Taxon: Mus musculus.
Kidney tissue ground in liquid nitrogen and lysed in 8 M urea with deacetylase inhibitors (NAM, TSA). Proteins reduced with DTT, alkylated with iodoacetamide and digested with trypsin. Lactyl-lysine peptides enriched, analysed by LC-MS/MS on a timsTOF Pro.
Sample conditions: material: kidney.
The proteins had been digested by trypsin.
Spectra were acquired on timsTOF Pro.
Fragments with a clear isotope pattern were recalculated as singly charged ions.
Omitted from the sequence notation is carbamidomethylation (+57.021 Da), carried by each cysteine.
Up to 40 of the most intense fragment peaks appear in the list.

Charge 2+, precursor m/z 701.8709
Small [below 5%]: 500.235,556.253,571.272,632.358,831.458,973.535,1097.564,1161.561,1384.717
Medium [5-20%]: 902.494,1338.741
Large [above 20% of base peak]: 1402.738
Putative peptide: KIDK(hib)YLYAM(ox)R
P(correct): 30%
Could also be: K(hib)IDKYLYAM(ox)R, probability 5%
Measured neutral mass: 1401.727 Da
Fragment ions under the best match:
y4 556.253
y8-CH4SO 1097.564
y8 1161.561
p 1402.738